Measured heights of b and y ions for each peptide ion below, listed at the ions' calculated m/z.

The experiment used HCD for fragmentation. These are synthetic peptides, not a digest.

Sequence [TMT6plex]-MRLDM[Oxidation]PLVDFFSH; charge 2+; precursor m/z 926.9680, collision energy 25
'156.077': 1.000 y1
'243.109': 0.640 y2
'390.177': 0.220 y3
'537.246': 0.680 y4
'652.273': 0.340 y5
'658.849': 0.420 b9^2
'732.383': 0.280 b10^2
'745.423': 0.660 b4
'805.917': 0.370 b11^2
'849.433': 0.640 b12^2
'892.458': 0.210 b5
'961.478': 0.130 y8
'1108.513': 0.300 y9
'1201.663': 0.200 b8
'1316.690': 0.370 b9
'1463.759': 0.100 b10
'1610.827': 0.210 b11

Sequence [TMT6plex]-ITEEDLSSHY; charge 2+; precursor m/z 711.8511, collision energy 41
'182.081': 0.010 y1
'319.140': 0.200 y2
'343.254': 0.220 b1
'406.172': 0.040 y3
'444.302': 0.130 b2
'493.204': 0.020 y4
'573.345': 0.220 b3
'702.387': 0.190 b4
'817.414': 1.000 b5
'930.498': 0.140 b6
'1017.530': 0.120 b7
'1104.562': 0.020 b8

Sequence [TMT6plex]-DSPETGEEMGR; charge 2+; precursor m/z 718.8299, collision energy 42
'175.119': 0.710 y1
'232.140': 0.140 y2
'345.197': 1.000 b1
'363.181': 0.540 y3
'432.229': 0.470 b2
'492.223': 0.310 y4
'503.219': 0.020 y9^2
'529.282': 0.040 b3
'621.266': 0.030 y5
'658.325': 0.320 b4
'678.288': 0.120 y6
'759.372': 0.120 b5
'779.335': 0.300 y7
'816.394': 0.190 b6
'908.378': 0.060 y8
'945.436': 0.220 b7
'1005.431': 0.260 y9
'1074.479': 0.230 b8
'1092.463': 0.490 y10
'1205.519': 0.020 b9

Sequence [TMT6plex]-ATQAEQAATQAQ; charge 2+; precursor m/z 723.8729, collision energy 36
'147.076': 0.590 y1
'218.114': 0.550 y2
'301.207': 0.080 b1
'346.172': 0.060 y3
'402.255': 0.140 b2
'447.220': 0.050 y4
'518.257': 0.020 y5
'530.314': 0.590 b3
'601.351': 0.880 b4
'730.393': 1.000 b5
'858.452': 0.900 b6
'929.489': 0.730 b7
'1000.526': 0.480 b8
'1101.574': 0.180 b9
'1229.632': 0.060 b10
'1300.669': 0.020 b11

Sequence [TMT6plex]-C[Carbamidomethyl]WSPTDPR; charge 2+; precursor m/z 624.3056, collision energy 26
'175.119': 0.020 y1
'272.172': 1.000 y2
'390.201': 0.020 b1
'576.280': 0.020 b2
'663.312': 0.030 b3
'976.440': 0.850 b6

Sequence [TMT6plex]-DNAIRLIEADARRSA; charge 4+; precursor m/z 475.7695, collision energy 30
'245.148': 0.079 y4^2
'280.667': 1.000 y5^2
'338.180': 0.053 y6^2
'345.197': 0.237 b1
'373.699': 0.447 y7^2
'400.235': 0.079 b5^2
'456.777': 0.053 b6^2
'459.240': 0.105 b2
'494.762': 0.079 y9^2
'513.319': 0.105 b7^2
'519.294': 0.526 y14^3
'530.277': 0.211 b3
'551.304': 0.158 y10^2
'575.330': 0.105 b13^3
'577.840': 0.421 b8^2
'613.359': 0.026 b9^2
'670.872': 0.631 b10^2

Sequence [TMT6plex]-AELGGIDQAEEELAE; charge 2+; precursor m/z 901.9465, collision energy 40
'148.060': 0.110 y1
'219.098': 0.090 y2
'301.207': 0.130 b1
'430.250': 0.310 b2
'543.334': 0.250 b3
'600.355': 0.260 b4
'657.377': 1.000 b5
'770.461': 0.600 b6
'885.488': 0.620 b7
'1013.547': 0.300 b8
'1084.584': 0.120 b9
'1213.626': 0.060 b10
'1342.669': 0.020 b11

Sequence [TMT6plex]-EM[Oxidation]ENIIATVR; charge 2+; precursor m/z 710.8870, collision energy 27
'175.119': 1.000 y1
'359.213': 0.667 b1
'786.483': 0.167 y7
'862.418': 0.167 b5
'975.502': 0.333 b6
'1046.539': 0.167 b7

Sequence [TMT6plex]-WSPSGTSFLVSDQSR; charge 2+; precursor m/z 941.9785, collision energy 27
'175.119': 0.150 y1
'262.151': 0.040 y2
'390.210': 1.000 y3
'416.250': 0.790 b1
'503.282': 0.870 b2
'505.237': 0.030 y4
'592.269': 0.150 y5
'687.366': 0.040 b4
'690.841': 0.030 y13^2
'691.337': 0.080 y6
'734.357': 0.040 y14^2
'744.388': 0.030 b5
'804.421': 0.050 y7
'845.435': 0.040 b6
'932.468': 0.040 b7
'951.489': 0.050 y8
'1038.521': 0.050 y9
'1079.536': 0.060 b8
'1192.620': 0.050 b9
'1196.591': 0.040 y11
'1291.688': 0.080 b10
'1380.675': 0.220 y13
'1467.707': 0.190 y14
'1493.747': 0.110 b12

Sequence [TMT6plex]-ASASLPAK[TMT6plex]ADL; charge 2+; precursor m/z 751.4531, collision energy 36
'301.207': 0.485 b1
'388.239': 0.344 b2
'422.260': 0.020 y6^2
'459.276': 0.323 b3
'546.308': 0.879 b4
'592.874': 0.424 b8^2
'628.392': 0.242 b9^2
'659.393': 0.778 b5
'675.424': 0.151 y4
'685.906': 0.929 b10^2
'746.461': 0.061 y5
'756.445': 0.051 b6
'827.482': 0.091 b7
'843.514': 1.000 y6
'956.598': 0.121 y7
'1043.630': 0.131 y8
'1114.667': 0.081 y9
'1201.699': 0.141 y10

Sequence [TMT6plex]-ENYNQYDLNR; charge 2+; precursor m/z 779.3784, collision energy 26
'175.119': 0.240 y1
'359.213': 0.230 b1
'402.246': 1.000 y3
'473.256': 0.130 b2
'517.273': 0.050 y4
'636.319': 0.110 b3
'680.336': 0.050 y5
'750.362': 0.140 b4
'808.395': 0.050 y6
'878.421': 0.150 b5
'922.438': 0.110 y7
'1041.484': 0.130 b6
'1085.501': 0.090 y8
'1156.511': 1.000 b7
'1199.544': 0.220 y9
'1269.595': 0.120 b8
'1383.638': 0.160 b9

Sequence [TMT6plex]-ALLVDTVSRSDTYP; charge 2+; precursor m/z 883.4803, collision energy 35
'116.071': 0.170 y1
'279.134': 0.100 y2
'301.207': 0.670 b1
'414.291': 0.630 b2
'527.375': 0.500 b3
'592.864': 0.120 b9^2
'626.444': 0.230 b4
'693.893': 1.000 b11^2
'738.342': 0.040 y6
'741.471': 0.530 b5
'744.417': 0.200 b12^2
'825.374': 0.050 y7
'825.949': 0.400 b13^2
'842.518': 0.190 b6
'924.442': 0.040 y8
'941.587': 0.130 b7
'1025.490': 0.510 y9
'1028.619': 0.070 b8
'1140.517': 0.180 y10
'1239.585': 0.230 y11
'1352.669': 0.190 y12
'1465.753': 0.150 y13

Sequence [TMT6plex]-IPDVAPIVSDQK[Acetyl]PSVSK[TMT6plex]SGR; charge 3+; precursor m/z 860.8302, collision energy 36
'175.119': 0.050 y1
'319.172': 0.040 y3
'343.254': 1.000 b1
'523.811': 0.300 y8^2
'555.334': 0.460 b3
'608.864': 0.060 y9^2
'654.402': 0.220 b4
'672.893': 0.320 y10^2
'676.430': 0.040 y4
'725.440': 0.550 b5
'730.407': 0.050 y11^2
'763.462': 0.100 y5
'773.923': 0.140 y12^2
'823.457': 0.130 y13^2
'928.526': 0.460 y15^2
'935.576': 0.180 b7
'949.563': 0.100 y7
'964.044': 0.080 y16^2
'1013.578': 0.120 y17^2
'1034.645': 0.080 b8
'1046.616': 0.860 y8
'1119.618': 0.420 y19^2
'1236.704': 0.090 b10
'1344.780': 0.130 y10
'1459.807': 0.060 y11

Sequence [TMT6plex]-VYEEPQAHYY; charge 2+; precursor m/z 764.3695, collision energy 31
'182.081': 0.040 y1
'329.239': 0.100 b1
'345.145': 0.070 y2
'482.203': 0.170 y3
'492.302': 0.080 b2
'553.241': 0.040 y4
'592.301': 0.340 b8^2
'621.345': 0.210 b3
'750.387': 1.000 b4
'778.352': 0.070 y6
'847.440': 0.080 b5
'975.498': 0.520 b6
'1046.536': 0.910 b7
'1183.594': 0.030 b8